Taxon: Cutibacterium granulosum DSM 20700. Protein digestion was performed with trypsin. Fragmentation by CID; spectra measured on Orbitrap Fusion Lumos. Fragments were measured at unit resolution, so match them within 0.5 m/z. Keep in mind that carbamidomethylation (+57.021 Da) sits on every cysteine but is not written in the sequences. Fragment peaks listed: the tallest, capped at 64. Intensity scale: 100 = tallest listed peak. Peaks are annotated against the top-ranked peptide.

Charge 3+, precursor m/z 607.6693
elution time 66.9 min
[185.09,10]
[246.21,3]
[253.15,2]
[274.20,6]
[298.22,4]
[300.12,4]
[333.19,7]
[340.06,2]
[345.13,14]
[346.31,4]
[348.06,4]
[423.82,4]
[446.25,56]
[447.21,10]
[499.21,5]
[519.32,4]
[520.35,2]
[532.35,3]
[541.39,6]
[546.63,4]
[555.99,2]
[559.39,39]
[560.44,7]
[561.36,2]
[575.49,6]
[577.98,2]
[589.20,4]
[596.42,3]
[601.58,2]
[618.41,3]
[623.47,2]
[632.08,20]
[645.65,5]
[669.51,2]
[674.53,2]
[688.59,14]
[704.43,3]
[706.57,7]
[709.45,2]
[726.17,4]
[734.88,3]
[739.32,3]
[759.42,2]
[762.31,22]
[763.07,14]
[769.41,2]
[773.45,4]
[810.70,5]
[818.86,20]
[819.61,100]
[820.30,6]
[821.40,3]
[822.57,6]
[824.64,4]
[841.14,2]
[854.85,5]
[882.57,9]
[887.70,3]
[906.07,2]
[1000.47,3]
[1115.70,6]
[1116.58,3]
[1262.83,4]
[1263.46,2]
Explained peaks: 446.25 = y4, 559.39 = y5, 762.31 = y13²⁺, 818.86 = y14²⁺, 632.08 = b11²⁺, 688.59 = b12²⁺, 345.13 = y3, 185.09 = b2, 447.21 = y4 M+1, 706.57 = y6, 560.44 = y5 M+1, 274.20 = y2, 541.39 = y5-H2O, 1115.70 = b10, 1262.83 = b11, 298.22 = b3, 532.35 = b5, 1000.47 = b9, 1116.58 = b10 M+1
Peptide matches:
1) LALPHLPEEDFLTAVR: confident, 99%
Modified residues: none
Molecular formula: C84H133N21O24
Monoisotopic mass: 1819.9832 Da
Explained intensity: 49%
Bonds covered: 9 of 15
Order taken from the database: L1-A2, P4-H5, L6-E9, V15-R16